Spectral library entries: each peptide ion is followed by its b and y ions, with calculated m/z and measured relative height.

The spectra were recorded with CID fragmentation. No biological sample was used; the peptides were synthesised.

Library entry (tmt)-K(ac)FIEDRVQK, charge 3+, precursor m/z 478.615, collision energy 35
(147.113, 3) <y1>
(200.642, 1) <b1^2>
(265.674, 12) <y4^2>
(275.171, 2) <y2>
(323.188, 23) <y5^2>
(330.718, 18) <b3^2>
(387.709, 4) <y6^2>
(395.239, 2) <b4^2>
(400.276, 22) <b1>
(444.251, 7) <y7^2>
(452.753, 4) <b5^2>
(517.785, 3) <y8^2>
(530.341, 4) <y4>
(530.803, 18) <b6^2>
(547.344, 32) <b2>
(580.337, 22) <b7^2>
(644.367, 100) <b8^2>
(645.368, 30) <y5>
(660.428, 18) <b3>
(774.410, 12) <y6>
(789.471, 14) <b4>
(904.498, 6) <b5>

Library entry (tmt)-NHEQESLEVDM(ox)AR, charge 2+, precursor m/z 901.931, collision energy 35
(344.213, 13) <b1>
(368.668, 4) <y6^2>
(393.191, 35) <y3>
(425.210, 2) <y7^2>
(477.728, 2) <b6^2>
(481.272, 24) <b2>
(508.218, 6) <y4>
(533.248, 6) <y9^2>
(597.277, 13) <y10^2>
(598.791, 9) <b8^2>
(607.287, 20) <y5>
(610.315, 28) <b3>
(648.325, 9) <b9^2>
(661.798, 4) <y11^2>
(705.839, 13) <b10^2>
(730.328, 11) <y12^2>
(736.329, 24) <y6>
(738.373, 13) <b4>
(779.356, 28) <b11^2>
(814.875, 35) <b12^2>
(849.413, 30) <y7>
(867.416, 52) <b5>
(936.445, 31) <y8>
(954.448, 9) <b6>
(1065.488, 13) <y9>
(1067.532, 20) <b7>
(1193.547, 24) <y10>
(1196.574, 63) <b8>
(1295.643, 11) <b9>
(1322.589, 17) <y11>
(1410.670, 100) <b10>
(1459.648, 9) <y12>
(1628.742, 6) <b12>

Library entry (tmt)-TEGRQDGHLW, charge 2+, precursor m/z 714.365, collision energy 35
(318.181, 8) <y2>
(331.218, 7) <b1>
(401.224, 3) <b5^2>
(455.240, 3) <y3>
(456.228, 2) <y7^2>
(458.738, 57) <b6^2>
(460.260, 17) <b2>
(484.738, 3) <y8^2>
(487.249, 7) <b7^2>
(512.262, 31) <y4>
(517.282, 5) <b3>
(549.260, 3) <y9^2>
(555.778, 98) <b8^2>
(612.320, 100) <b9^2>
(627.289, 8) <y5>
(673.383, 19) <b4>
(755.347, 3) <y6>
(801.442, 5) <b5>
(911.448, 2) <y7>
(916.469, 89) <b6>
(968.470, 21) <y8>
(973.490, 7) <b7>
(1097.512, 8) <y9>
(1110.549, 7) <b8>
(1223.633, 2) <b9>

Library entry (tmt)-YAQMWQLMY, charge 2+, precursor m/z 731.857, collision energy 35
(313.122, 30) <y2>
(426.206, 10) <y3>
(554.264, 20) <y4>
(592.329, 10) <b3>
(740.344, 10) <y5>
(909.449, 40) <b5>
(1037.508, 70) <b6>
(1150.592, 100) <b7>